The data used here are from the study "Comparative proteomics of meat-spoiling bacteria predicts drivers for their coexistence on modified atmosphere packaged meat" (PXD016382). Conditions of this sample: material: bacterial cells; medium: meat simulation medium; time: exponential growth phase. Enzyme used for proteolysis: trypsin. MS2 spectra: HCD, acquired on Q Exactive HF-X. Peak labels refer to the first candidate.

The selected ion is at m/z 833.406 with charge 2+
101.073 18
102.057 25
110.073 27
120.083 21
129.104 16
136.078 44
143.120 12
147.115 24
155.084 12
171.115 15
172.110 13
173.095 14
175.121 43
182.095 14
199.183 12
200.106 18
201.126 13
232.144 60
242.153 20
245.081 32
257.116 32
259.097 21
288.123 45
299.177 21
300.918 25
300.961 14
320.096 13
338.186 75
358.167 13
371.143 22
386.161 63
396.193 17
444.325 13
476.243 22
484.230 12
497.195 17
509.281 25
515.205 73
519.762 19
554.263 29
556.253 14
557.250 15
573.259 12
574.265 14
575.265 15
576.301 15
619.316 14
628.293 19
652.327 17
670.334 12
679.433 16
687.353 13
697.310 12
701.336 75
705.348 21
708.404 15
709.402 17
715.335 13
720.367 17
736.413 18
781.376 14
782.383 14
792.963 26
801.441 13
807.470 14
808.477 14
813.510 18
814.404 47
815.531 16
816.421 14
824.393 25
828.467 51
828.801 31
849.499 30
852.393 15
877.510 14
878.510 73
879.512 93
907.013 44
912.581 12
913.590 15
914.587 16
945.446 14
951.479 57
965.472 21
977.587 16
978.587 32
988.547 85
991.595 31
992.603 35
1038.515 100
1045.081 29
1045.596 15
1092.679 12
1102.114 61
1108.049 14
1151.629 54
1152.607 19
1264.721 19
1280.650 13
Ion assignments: y1 +R at 175.121 | y2 +Y at 338.186 | y4 +SE at 554.263 | y5 +F at 701.336 | y7 +HI at 951.479 | y7^2 at 476.243 | y8 +S at 1038.515 | y8^2 at 519.762 | y9^2 +I at 576.301 | y10 +E at 1280.650 | y11^2 +E at 705.348 | b2 +[Formyl]-ID at 257.116 | b3 +E at 386.161 | b4 +E at 515.205 | b5 +I at 628.293 | b7 +SH at 852.393 | b8 +I at 965.472 | b4-H2O at 497.195 | b6-H2O at 697.310 | a3 at 358.167 | precursor-H2O^2 at 824.393 | E immonium at 102.057 | H immonium at 110.073 | F immonium at 120.083 | Y immonium at 136.078
Suggested sequence: [Formyl]-IDEEISHIFSEYR
Probability: 85%
Modified residues: formylation on the N-terminus; Elemental formula: C74H108N18O26; Monoisotopic mass: 1664.7682 Da; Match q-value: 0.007; Residues the ladder does not order: I1-D2, S10-E11